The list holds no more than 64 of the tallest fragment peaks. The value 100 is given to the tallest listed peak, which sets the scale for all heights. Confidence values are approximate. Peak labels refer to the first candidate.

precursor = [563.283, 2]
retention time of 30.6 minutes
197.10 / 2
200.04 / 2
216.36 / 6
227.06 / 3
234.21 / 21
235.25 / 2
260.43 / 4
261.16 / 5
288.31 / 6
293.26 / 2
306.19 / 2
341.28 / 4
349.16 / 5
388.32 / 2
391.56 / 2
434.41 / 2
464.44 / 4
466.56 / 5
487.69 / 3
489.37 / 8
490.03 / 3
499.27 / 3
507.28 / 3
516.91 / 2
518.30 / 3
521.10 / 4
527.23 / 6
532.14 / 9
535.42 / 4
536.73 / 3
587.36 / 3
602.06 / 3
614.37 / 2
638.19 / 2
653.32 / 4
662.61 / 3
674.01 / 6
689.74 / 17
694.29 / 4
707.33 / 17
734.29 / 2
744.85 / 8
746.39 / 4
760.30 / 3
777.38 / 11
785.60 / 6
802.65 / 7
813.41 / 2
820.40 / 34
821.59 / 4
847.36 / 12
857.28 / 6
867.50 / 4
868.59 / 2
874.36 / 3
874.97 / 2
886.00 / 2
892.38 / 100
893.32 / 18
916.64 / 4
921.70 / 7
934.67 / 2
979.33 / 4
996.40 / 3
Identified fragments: 234.21: y2 +SK; 349.16: y3 +D; 707.33: y6 +SRD; 820.40: y7 +I; 306.19: b2 +[Carbamidomethyl]-FT; 777.38: b6; 892.38: b7 +D; 760.30: b6-NH3; 874.36: b7-H2O; 821.59: y7 M+1; 893.32: b7 M+1
First choice: [Carbamidomethyl]-FTISRDDSK
ID confidence: 0.65
Could also be: [Carbamidomethyl]-FTLSRDDSK (0.20)
The sequence fits with Ile and with Leu.
Observed mass: 1124.551 Da

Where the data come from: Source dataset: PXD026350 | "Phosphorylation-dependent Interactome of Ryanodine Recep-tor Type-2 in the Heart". Sample origin: Mus musculus. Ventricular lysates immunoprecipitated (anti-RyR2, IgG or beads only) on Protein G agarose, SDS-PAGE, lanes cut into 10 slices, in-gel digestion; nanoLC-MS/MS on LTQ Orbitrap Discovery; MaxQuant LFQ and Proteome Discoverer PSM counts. Sample details: material: heart ventricle lysate. The peptides result from digestion with trypsin. Acquisition: CID on LTQ Orbitrap Discovery. Fragment m/z values are accurate only to about 0.5.